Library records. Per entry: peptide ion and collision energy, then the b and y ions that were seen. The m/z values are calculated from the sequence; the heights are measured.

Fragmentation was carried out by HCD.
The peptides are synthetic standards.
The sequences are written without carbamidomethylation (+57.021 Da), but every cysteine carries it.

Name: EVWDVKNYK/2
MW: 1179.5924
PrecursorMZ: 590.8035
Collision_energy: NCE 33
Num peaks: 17
147.113 18 y1
229.118 19 b2
310.176 12 y2
326.195 6 y5^2
383.708 6 y6^2
415.198 3 b3
424.219 46 y3
476.748 47 y7^2
526.282 9 y8^2
530.225 8 b4
552.314 44 y4
629.293 3 b5
651.382 59 y5
766.409 93 y6
871.431 3 b7
952.489 100 y7
1034.494 3 b8

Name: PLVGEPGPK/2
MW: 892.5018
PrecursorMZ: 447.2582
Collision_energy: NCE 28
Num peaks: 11
147.113 16 y1
211.144 50 b2
244.166 5 y2
301.187 2 y3
310.213 8 b3
398.240 31 y4
496.277 6 b5
584.304 34 y6
650.351 2 b7
683.372 100 y7
796.456 37 y8

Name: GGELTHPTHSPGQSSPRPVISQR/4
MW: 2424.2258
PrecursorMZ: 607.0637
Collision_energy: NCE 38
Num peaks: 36
115.050 15 b2
175.119 18 y1
244.093 27 b3
303.178 2 y2
350.211 1 y6^2
357.177 3 b4
390.210 3 y3
458.225 3 b5
465.725 5 b9^2
470.260 20 y13^3
476.788 5 y8^2
499.271 2 y14^3
503.294 3 y4
509.241 4 b10^2
520.304 4 y9^2
544.957 7 y15^3
563.820 17 y10^2
578.640 3 y16^3
595.283 7 b6
602.362 2 y5
610.990 13 y17^3
627.849 13 y11^2
656.360 46 y12^2
656.677 3 y18^3
690.359 5 y19^3
699.415 14 y6
704.886 100 y13^2
728.054 3 y20^3
748.402 38 y14^2
793.384 5 b8
816.932 10 y15^2
867.456 8 y16^2
912.443 2 b18^2
915.982 33 y17^2
930.443 2 b9
1017.475 2 b10